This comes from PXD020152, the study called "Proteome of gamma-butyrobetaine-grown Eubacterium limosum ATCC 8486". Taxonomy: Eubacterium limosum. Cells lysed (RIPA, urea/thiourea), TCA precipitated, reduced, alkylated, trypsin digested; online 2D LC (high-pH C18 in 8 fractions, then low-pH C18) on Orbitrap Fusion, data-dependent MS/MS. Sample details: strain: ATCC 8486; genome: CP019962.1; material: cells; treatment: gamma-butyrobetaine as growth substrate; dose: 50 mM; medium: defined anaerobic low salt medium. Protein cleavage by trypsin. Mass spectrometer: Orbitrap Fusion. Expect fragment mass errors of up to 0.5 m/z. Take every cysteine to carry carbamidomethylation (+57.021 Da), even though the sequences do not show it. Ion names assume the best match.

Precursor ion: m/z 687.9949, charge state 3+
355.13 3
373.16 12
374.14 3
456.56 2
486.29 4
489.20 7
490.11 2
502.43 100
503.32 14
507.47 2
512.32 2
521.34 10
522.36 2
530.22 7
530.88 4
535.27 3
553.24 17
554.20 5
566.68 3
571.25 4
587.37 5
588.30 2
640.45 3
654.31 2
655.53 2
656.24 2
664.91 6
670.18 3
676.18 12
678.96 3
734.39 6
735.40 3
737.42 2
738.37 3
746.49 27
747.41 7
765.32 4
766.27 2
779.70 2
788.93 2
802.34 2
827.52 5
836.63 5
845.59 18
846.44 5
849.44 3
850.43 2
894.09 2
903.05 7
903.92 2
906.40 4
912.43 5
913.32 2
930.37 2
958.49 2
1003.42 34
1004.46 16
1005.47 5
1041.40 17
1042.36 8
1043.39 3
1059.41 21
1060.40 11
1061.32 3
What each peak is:
  486.29 y4
  587.37 y5 +T
  734.39 y6 +F
  849.44 y7 +D
  906.40 y8 +G
  1003.42 y9 +P
  502.43 y9²⁺
  746.49 y13²⁺
  903.05 y16²⁺ +DPT
  571.25 b5
  930.37 b8 +PDF
  1059.41 b9 +E
  530.22 b9²⁺
  664.91 b12²⁺ +PGD
  553.24 b5-H2O
  765.32 b7-H2O
  1041.40 b9-H2O
  521.34 b9-H2O²⁺
  373.16 y3 or b3
  845.59 y15²⁺ or b15²⁺
  588.30 y5 isotope
  735.40 y6 isotope
  850.43 y7 isotope
  1004.46 y9 isotope
  1042.36 b9-H2O isotope
  1060.40 b9 isotope
Ranking:
  EKDPTPDFEPGDFTLPEK	99%
Formula: C93H136N20O33
Theoretical neutral mass: 2060.9579 Da
Precursor mass error: +2.4 ppm
Cleavages seen: 9 of 17
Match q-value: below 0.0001
Precursor neutral mass: 2060.963 Da